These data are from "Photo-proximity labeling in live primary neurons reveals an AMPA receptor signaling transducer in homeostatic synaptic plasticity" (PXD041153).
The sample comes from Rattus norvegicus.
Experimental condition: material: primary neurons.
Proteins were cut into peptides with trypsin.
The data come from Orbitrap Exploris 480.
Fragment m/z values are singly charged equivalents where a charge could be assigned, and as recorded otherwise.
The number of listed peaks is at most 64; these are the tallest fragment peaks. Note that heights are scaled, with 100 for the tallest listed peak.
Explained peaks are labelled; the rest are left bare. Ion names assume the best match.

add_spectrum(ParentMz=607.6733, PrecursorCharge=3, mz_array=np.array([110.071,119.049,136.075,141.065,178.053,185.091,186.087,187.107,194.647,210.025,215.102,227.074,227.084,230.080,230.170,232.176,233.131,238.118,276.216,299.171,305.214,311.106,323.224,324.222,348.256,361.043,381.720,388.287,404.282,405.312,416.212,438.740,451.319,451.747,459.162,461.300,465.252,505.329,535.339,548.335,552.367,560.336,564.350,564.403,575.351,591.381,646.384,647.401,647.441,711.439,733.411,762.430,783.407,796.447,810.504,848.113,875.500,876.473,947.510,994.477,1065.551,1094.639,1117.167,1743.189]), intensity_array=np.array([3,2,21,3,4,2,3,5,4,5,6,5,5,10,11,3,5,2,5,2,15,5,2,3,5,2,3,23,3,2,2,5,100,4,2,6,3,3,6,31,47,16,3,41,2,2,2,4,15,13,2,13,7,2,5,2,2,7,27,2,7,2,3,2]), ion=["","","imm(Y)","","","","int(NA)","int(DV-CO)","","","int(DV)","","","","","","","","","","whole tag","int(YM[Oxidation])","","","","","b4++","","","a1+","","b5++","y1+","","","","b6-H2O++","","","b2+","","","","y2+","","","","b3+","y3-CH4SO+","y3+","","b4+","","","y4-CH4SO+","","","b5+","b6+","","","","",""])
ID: K[TMTpro]DVDNAYM[Oxidation]IK[TMTpro]
How sure: good
PTMs: a TMTpro tag on K1, oxidation on M8 and a TMTpro tag on K10; Formula: C68[13C]14H135N15[15N]4O24S; Precursor error: -1.0 ppm; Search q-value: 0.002; Species: Homo sapiens; Stretches of unproven order: K1-D2